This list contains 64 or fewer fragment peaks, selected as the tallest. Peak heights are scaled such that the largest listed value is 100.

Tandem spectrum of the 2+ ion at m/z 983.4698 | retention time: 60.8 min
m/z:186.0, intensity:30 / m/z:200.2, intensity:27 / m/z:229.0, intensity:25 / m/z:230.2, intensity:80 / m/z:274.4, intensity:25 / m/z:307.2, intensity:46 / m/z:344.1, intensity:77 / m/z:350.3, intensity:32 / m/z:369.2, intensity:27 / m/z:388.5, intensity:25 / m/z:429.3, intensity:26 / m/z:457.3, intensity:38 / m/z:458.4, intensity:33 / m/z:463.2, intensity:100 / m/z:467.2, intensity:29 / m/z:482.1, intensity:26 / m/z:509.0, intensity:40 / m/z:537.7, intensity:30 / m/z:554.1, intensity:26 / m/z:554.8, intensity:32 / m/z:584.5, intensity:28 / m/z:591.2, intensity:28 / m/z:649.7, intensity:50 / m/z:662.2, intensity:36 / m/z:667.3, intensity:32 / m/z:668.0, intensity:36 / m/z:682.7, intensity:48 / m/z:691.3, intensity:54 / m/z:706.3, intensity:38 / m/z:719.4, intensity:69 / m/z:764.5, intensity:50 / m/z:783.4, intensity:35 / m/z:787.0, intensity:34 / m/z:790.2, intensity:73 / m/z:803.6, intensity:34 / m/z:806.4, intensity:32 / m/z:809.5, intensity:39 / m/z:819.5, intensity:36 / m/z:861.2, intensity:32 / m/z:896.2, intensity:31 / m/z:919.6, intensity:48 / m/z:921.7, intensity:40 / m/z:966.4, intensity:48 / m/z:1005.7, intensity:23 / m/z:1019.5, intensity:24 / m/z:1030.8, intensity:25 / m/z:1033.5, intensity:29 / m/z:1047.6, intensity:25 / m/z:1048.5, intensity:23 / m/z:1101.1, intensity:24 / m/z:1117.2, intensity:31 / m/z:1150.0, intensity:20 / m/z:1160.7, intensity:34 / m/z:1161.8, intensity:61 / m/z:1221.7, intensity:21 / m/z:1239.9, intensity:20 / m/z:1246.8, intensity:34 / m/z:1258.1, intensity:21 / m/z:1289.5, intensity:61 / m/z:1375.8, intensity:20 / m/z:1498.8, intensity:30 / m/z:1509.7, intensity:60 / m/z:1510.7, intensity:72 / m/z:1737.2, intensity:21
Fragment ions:
ion	m/z
y2 +C[+57.0215]K	307.2
y4 +GV	463.2
y5 +Q	591.2
y6 +A	662.2
y7 +G	719.4
y11	1160.7
y13 +YE[+57.0215]	1509.7
b2 +TQ	230.2
b3 +N	344.1
b4 +I	457.3
b6 +YE[+57.0215]	806.4
b12	1375.8
a4	429.3
a8	1019.5
y9 or b7	919.6
y10 or b8	1047.6
Proposed peptide: TQNIYE[+57.0215]LQEAGAQGVC[+57.0215]K 0.60 / none of these 0.40
Measured neutral mass: 1964.925 Da

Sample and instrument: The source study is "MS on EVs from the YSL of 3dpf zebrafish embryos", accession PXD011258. The specimen is from Danio rerio. Sample conditions: material: extracellular vesicles. Digestion was done with trypsin. Fragmentation by HCD; spectra measured on LTQ Orbitrap. Fragment tolerance: 0.5 m/z.